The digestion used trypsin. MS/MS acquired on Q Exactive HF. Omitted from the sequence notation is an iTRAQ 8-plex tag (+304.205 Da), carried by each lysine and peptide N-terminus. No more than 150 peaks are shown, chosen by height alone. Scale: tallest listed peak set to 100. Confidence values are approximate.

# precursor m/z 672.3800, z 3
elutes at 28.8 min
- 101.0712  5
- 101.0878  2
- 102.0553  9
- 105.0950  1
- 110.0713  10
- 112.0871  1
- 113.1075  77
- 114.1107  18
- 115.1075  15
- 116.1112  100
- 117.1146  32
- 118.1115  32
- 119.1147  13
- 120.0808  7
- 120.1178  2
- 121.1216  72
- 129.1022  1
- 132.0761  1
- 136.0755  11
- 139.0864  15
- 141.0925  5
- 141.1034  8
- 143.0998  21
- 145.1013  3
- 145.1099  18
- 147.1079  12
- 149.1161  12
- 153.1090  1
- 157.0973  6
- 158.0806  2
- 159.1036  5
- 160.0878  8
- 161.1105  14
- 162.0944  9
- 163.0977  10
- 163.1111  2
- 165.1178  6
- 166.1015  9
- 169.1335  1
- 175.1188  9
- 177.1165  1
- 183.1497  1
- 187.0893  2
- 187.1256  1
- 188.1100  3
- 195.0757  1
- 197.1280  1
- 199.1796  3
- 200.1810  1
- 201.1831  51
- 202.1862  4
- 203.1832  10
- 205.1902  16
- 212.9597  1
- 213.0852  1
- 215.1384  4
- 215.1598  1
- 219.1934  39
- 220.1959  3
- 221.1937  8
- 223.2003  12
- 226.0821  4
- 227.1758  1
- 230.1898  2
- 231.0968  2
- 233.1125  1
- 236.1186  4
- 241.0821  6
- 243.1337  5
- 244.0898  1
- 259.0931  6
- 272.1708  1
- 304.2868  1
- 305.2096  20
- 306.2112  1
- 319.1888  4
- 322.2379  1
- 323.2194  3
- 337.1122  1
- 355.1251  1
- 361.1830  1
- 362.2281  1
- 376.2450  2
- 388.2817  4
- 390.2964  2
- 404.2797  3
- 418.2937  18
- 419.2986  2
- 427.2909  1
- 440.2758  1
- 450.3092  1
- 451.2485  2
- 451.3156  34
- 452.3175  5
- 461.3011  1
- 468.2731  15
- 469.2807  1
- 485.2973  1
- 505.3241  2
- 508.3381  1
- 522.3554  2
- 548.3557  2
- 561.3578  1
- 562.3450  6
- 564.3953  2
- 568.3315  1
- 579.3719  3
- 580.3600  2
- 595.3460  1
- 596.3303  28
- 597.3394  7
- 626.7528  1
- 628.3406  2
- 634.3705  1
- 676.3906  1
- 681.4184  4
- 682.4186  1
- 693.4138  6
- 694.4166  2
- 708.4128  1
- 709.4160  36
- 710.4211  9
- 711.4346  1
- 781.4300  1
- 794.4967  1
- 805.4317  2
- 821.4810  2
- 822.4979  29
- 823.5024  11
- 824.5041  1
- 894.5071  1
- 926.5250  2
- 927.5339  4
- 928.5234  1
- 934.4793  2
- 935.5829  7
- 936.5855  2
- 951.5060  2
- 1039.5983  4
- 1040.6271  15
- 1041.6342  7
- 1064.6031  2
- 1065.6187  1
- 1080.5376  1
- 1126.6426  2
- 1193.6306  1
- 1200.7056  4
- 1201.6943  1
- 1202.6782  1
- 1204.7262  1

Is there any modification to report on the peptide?
No reportable modification.

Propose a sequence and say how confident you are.
YQLLIEEENQK (prob. 0.99)

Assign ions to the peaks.
101.0712 (Imm-Q); 102.0553 (Imm-E); 113.1075 (tag reporter); 114.1107 (tag reporter); 115.1075 (tag reporter); 116.1112 (tag reporter); 117.1146 (tag reporter); 118.1115 (tag reporter); 119.1147 (tag reporter); 120.1178 (tag reporter); 121.1216 (tag reporter); 136.0755 (Imm-Y); 305.2096 (tag ion); 306.2112 (tag ion isotope); 440.2758 (a1); 451.3156 (y1); 452.3175 (y1 isotope); 468.2731 (b1); 469.2807 (b1 isotope); 562.3450 (y2-NH3); 568.3315 (a2); 579.3719 (y2); 596.3303 (b2); 597.3394 (b2 isotope); 676.3906 (y3-NH3); 681.4184 (a3); 682.4186 (a3 isotope); 693.4138 (y3); 694.4166 (y3 isotope); 709.4160 (b3); 710.4211 (b3 isotope); 805.4317 (y4-NH3); 822.4979 (b4); 823.5024 (b4 isotope); 824.5041 (b4 2nd isotope); 934.4793 (y5-NH3); 935.5829 (b5); 936.5855 (b5 isotope); 951.5060 (y5); 1080.5376 (y6); 1193.6306 (y7)

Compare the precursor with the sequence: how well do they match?
The calculated m/z comes out at 672.3805, for an error of -0.7 ppm.

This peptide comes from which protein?
Ubiquitin carboxyl-terminal hydrolase (A0A3Q1GPI3), residues 267 to 277.